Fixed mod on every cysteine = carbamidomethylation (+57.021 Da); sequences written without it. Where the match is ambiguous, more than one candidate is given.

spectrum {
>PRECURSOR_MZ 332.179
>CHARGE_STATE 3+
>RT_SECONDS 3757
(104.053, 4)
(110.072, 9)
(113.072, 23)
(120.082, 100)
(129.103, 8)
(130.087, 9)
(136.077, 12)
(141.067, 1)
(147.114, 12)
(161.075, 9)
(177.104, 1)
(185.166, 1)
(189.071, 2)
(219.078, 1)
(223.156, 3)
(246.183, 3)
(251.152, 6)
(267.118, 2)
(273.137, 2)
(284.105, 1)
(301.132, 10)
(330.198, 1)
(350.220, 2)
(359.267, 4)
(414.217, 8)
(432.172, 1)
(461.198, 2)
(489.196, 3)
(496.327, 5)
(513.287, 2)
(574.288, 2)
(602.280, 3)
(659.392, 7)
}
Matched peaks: 120.082 imm F, 136.077 imm Y, 147.114 y1, 301.132 internal YH, 161.075 internal GM-CO, 110.072 imm H, 130.087 y1-NH3, 414.217 internal YHL, 129.103 y1-H2O, 659.392 y5, 251.152 internal HL, 496.327 y4, 359.267 y3, 104.053 imm M, 246.183 y2, 489.196 internal GMYH, 223.156 internal HL-CO, 513.287 internal YHLV, 273.137 internal YH-CO, 189.071 internal GM, 350.220 internal HLV, 330.198 y5^2, 177.104 a2, 432.172 internal MYH
Best hit: FGMYHLVK, 99%
PTMs: none; Chemical formula: C48H71N11O10S; Calculated mass: 993.5106 Da; Intensity explained: 86%; Backbone bonds with an ion: 5 of 7; Observed mass: 993.515 Da; Peptide ends: one end was not made by the enzyme; Order taken from the database: F1-M3

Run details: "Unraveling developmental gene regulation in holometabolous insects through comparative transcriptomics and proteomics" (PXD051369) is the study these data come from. Sample from Bombyx mori. The sample: material: whole animal; time: egg, freshly laid (white); stage: egg. The proteins were cleaved with trypsin. The mass spectrometer used was Orbitrap Exploris 480, with HCD as the fragmentation method.